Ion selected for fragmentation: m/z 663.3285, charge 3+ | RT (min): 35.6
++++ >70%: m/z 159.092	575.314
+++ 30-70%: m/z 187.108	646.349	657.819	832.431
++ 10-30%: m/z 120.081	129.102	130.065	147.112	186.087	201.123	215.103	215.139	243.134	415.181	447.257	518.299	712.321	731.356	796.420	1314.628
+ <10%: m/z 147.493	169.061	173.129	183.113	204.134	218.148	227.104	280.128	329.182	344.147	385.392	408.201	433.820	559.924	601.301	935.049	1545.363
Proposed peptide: LEGDINSLEGQWAGATQAK
Assignment confidence: 99%
Next best: n/a
Calculated mass: 1986.9647 Da | Share of listed intensity explained: 60% | Neutral mass: 1986.964 Da
Ions assigned:
ion	m/z
y1	147.112
y2	218.148
y4	447.257
y5	518.299
y6	575.314
y7	646.349
y8	832.431
b2	243.134
b4	415.181
y1-H2O	129.102
y2-NH3	201.123
y3-NH3	329.182
y8-NH3++	408.201
b7-NH3	712.321
a2	215.139
internal-GQ	186.087
imm W	159.092

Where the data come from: The protein sample was treated with trypsin for digestion. Data were collected with HCD fragmentation on Q Exactive HF.